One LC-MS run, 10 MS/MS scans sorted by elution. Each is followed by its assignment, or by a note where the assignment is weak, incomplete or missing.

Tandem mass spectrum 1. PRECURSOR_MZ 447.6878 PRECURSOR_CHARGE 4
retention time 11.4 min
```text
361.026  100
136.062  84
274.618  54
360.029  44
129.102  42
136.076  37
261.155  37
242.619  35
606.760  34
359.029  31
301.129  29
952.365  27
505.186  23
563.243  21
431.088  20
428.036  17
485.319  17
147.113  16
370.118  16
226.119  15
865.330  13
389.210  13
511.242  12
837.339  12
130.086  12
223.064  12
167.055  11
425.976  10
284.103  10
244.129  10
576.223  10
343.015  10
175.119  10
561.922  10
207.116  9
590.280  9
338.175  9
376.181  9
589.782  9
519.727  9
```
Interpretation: YHM[+15.9949]GASSDREFDDNK, 99%
PTMs: oxidation on M3
Molecular formula: C73H106N22O29S
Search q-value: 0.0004
Protein's organism: Caulobacter vibrioides
Precursor neutral mass: 1786.722 Da
Assigned peaks:
- y1-H2O, 129.102
- y1-NH3, 130.086
- imm(Y), 136.076
- y1, 147.113
- y2-NH3, 244.129
- y2, 261.155
- b2, 301.129
- y3, 376.181
- b4, 505.186
- y8(2+), 519.727
- y9(2+), 563.243
- b5, 576.223
- y10(2+), 606.760

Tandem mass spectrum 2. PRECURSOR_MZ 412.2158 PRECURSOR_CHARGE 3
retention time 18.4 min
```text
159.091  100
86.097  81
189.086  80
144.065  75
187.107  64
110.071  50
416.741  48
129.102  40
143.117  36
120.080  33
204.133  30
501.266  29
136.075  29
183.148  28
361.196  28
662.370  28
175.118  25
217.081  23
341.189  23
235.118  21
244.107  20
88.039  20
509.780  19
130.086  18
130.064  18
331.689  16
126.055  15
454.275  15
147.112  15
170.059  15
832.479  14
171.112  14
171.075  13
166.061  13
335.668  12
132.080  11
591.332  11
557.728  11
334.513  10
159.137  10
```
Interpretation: DTWGIAHIHGK, 99%
PTMs: none
Molecular formula: C56H83N17O15
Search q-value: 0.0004
Protein's organism: Caulobacter vibrioides
Precursor neutral mass: 1233.626 Da
Assigned peaks:
- imm(L/I), 86.097
- a1, 88.039
- imm(H), 110.071
- y1-H2O, 129.102
- y1-NH3, 130.086
- internal GI-CO, 143.117
- y1, 147.112
- imm(W), 159.091
- internal GI, 171.112
- y2-NH3, 187.107
- a2, 189.086
- y2, 204.133
- b2, 217.081
- internal WG, 244.107
- y6(2+), 331.689
- y3, 341.189
- y8(2+), 416.741
- y4, 454.275
- y9-NH3(2+), 501.266
- y9(2+), 509.780
- y5, 591.332
- y6, 662.370
- y8, 832.479

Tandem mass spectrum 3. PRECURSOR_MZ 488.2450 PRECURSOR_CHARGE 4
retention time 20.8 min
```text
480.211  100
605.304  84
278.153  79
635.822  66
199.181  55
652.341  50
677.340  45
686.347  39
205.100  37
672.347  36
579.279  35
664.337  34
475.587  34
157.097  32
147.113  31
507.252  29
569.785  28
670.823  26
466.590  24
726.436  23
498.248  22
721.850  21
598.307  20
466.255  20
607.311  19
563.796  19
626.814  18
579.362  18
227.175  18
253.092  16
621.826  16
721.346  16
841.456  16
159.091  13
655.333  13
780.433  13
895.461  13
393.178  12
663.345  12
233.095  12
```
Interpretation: EAERLREELSGTVSDMK, 99%
PTMs: none
Molecular formula: C79H136N24O31S
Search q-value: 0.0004
Protein's organism: Caulobacter vibrioides
Precursor neutral mass: 1948.951 Da
Assigned peaks:
- y1, 147.113
- y2, 278.153
- y3, 393.178
- y4, 480.211
- b8-H2O(2+), 498.248
- b8(2+), 507.252
- b9(2+), 563.796
- y5, 579.279
- b10-H2O(2+), 598.307
- b10(2+), 607.311
- b11-H2O(2+), 626.814
- b11(2+), 635.822
- b12-H2O(2+), 677.340
- b12(2+), 686.347

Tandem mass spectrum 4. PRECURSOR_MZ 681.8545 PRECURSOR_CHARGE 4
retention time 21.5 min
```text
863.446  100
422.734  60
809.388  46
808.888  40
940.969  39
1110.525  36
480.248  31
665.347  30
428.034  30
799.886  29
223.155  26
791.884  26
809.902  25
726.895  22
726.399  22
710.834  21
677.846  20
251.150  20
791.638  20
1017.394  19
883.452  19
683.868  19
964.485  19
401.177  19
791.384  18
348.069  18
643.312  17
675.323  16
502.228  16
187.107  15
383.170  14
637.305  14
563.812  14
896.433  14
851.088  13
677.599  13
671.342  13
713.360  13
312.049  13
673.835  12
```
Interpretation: LIREETVERPLDQADDLAERAER, 60%
Precursor neutral mass: 2723.389 Da
Assigned peaks:
- y7(2+), 422.734
- y8(2+), 480.248
- b9(2+), 563.812
- y11(2+), 637.305
- y5-NH3, 643.312
- b17(3+), 665.347
- parent-NH3(4+), 677.599
- parent-NH3(4+) iso1, 677.846
- y6-H2O, 713.360
- b12(2+), 726.399
- b12(2+) iso1, 726.895
- y14-NH3(2+), 791.384
- y14-NH3(2+) iso1, 791.884
- y14(2+), 799.886
- b15(2+), 883.452
- b16(2+), 940.969

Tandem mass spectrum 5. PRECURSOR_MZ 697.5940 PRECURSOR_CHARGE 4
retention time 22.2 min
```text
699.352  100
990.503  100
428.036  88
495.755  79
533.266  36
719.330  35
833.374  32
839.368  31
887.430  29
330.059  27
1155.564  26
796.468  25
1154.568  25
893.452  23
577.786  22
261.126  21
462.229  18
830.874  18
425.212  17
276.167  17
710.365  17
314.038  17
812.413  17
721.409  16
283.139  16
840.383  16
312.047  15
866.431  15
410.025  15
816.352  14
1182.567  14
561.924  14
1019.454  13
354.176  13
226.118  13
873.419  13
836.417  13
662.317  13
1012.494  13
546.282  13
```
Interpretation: GPQAAVEYGAAHGALAMTTPGDTSMVRK, 90%
PTMs: none
Molecular formula: C118H191N35O39S2
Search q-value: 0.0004
Protein's organism: Caulobacter vibrioides
Precursor neutral mass: 2786.347 Da
Assigned peaks:
- b3, 283.139
- b4, 354.176
- b5, 425.212
- y9(2+), 495.755
- y10(2+), 546.282
- y12(2+), 662.317
- y6, 721.409
- y7, 836.417
- b18-NH3(2+), 840.383
- b9, 873.419
- y8, 893.452
- y9, 990.503

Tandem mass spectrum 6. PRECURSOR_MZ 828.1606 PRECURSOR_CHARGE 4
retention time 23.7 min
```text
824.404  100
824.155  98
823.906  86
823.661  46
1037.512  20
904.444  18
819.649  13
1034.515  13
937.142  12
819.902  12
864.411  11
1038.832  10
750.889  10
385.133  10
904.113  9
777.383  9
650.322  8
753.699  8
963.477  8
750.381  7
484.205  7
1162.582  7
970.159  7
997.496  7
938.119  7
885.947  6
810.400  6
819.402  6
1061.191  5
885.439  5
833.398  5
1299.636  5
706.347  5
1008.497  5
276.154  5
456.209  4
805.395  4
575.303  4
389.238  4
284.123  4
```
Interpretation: QASDVVSTTRGEATHSGQVVHQAVSAMGEIEK, 99%
PTMs: none
Molecular formula: C136H225N43O51S
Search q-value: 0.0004
Protein's organism: Caulobacter vibrioides
Precursor neutral mass: 3308.613 Da
Assigned peaks:
- y2, 276.154
- b4-NH3, 385.133
- y3, 389.238
- b5-NH3, 484.205
- y5, 575.303
- y12(2+), 650.322
- y6, 706.347
- y7, 777.383
- b16-H2O(2+), 805.395
- parent-H2O(4+), 823.661
- parent-NH3(4+), 823.906
- parent-NH3(4+) iso1, 824.155
- parent-NH3(4+) iso2, 824.404
- y8, 864.411
- y17(2+), 885.439
- y17(2+) iso1, 885.947
- y26(3+), 904.113
- y26(3+) iso1, 904.444
- y27(3+), 937.142
- y9, 963.477
- y28(3+), 970.159
- b20-NH3(2+), 997.496
- y29(3+), 1008.497
- y10, 1034.515
- y30(3+), 1037.512
- y31(3+), 1061.191
- y11, 1162.582
- y12, 1299.636

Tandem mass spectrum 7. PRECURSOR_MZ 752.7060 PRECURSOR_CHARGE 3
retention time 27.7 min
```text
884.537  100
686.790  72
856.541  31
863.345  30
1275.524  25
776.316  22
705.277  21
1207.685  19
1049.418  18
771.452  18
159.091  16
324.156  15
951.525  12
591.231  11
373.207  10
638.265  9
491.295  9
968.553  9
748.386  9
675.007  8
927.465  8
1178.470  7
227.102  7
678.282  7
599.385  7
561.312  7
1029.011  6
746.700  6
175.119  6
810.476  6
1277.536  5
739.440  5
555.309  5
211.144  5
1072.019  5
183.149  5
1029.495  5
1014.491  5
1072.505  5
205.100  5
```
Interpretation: LSGFRPLLPPEWSANGREDD, 99%
PTMs: none
Molecular formula: C100H150N28O32
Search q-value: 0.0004
Protein's organism: Caulobacter vibrioides
Precursor neutral mass: 2255.096 Da
Assigned peaks:
- imm(W), 159.091
- internal PL-CO, 183.149
- internal PL, 211.144
- internal PE, 227.102
- internal PPE, 324.156
- b9(2+), 491.295
- b5, 561.312
- y5, 591.231
- y11(2+), 638.265
- y12-NH3(2+), 678.282
- y12(2+), 686.790
- y6, 705.277
- parent-H2O(3+), 746.700
- b7, 771.452
- y7, 776.316
- a8, 856.541
- y8, 863.345
- b8, 884.537
- y9, 1049.418
- y19(2+), 1072.019
- y10, 1178.470
- b11, 1207.685
- y11, 1275.524

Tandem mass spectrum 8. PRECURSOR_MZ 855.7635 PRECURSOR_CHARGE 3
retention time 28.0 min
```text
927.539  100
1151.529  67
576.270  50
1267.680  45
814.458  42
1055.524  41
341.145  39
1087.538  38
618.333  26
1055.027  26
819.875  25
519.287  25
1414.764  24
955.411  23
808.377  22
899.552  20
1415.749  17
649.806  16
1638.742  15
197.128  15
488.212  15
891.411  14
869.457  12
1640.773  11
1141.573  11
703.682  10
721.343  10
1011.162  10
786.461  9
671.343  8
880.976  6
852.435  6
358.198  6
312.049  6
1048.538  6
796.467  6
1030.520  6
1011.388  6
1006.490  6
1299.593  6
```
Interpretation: SRFNLPVLPAGDFPVM[+15.9949]SSDGLSSR, 90%
PTMs: oxidation on M16
Molecular formula: C112H177N31O36S
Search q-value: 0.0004
Protein's organism: Caulobacter vibrioides
Precursor neutral mass: 2564.269 Da
Assigned peaks:
- internal PV, 197.128
- internal PAGD, 341.145
- b6(2+), 358.198
- internal PAGDF, 488.212
- y5, 519.287
- y11(2+), 576.270
- b5, 618.333
- y12(2+), 649.806
- y7, 721.343
- a7, 786.461
- y8, 808.377
- b7, 814.458
- y16(2+), 819.875
- y9-CH4SO, 891.411
- b8, 927.539
- y9, 955.411
- y11-CH4SO, 1087.538
- y11, 1151.529
- b12, 1267.680
- b13, 1414.764
- y16, 1638.742

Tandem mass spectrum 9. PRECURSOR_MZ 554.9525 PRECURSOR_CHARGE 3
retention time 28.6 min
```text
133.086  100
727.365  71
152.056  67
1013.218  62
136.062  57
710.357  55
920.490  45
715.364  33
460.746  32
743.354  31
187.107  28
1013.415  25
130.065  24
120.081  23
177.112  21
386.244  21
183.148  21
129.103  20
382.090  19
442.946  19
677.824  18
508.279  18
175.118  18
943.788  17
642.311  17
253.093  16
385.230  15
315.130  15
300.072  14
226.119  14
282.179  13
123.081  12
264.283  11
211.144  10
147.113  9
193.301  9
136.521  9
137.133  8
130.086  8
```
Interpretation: QRNWGTPLAMFVDK, 90%
PTMs: none
Molecular formula: C75H115N21O20S
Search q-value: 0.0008
Protein's organism: Caulobacter vibrioides
Precursor neutral mass: 1661.836 Da
Assigned peaks:
- imm(F), 120.081
- y1-H2O, 129.103
- y1-NH3, 130.086
- y1, 147.113
- internal PLA, 282.179
- y8(2+), 460.746
- y4, 508.279
- b5, 642.311
- y6, 710.357
- a6, 715.364
- b6, 743.354
- y8, 920.490

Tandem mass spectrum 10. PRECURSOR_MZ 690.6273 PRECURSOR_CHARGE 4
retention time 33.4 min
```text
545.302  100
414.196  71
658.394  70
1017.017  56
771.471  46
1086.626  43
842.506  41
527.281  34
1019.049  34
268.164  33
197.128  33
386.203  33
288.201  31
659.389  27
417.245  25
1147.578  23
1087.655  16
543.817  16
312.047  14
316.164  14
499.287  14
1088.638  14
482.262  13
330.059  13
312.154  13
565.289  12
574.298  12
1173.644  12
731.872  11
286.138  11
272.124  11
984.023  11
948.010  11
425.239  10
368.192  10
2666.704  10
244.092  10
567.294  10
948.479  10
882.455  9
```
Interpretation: GADGLIPVAAGAGGHAGTLSPFALIQEIR, 90%
PTMs: none
Molecular formula: C123H199N35O37
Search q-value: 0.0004
Protein's organism: Caulobacter vibrioides
Precursor neutral mass: 2758.480 Da
Assigned peaks:
- internal PV, 197.128
- b3, 244.092
- internal PVA, 268.164
- internal DGL, 286.138
- y2, 288.201
- internal PFA, 316.164
- a5, 386.203
- b5, 414.196
- y3, 417.245
- a6, 499.287
- b6, 527.281
- y9(2+), 543.817
- y4, 545.302
- y5, 658.394
- y6, 771.471
- y7, 842.506
- y19(2+), 948.010
- y21(2+), 1019.049
- y9, 1086.626

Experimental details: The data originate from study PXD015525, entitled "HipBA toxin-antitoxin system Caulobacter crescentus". The sample is from Caulobacter vibrioides NA1000. The study examines three hipBA toxin-antitoxin modules in Caulobacter crescentus and their role in antibiotic persistence and phosphorylation of aminoacyl-tRNA synthetases. These runs are an initial phosphoproteome of unstressed wild-type NA1000 in exponential growth, analysed as strong cation exchange fractions enriched for phosphopeptides. Sample conditions: strain: NA1000; material: cells; genotype: wild type; time: exponential phase; medium: PYE; extract: SCX fraction, IMAC phosphopeptide enrichment. Proteins were digested with trypsin. How were the spectra acquired? On Q Exactive, using HCD.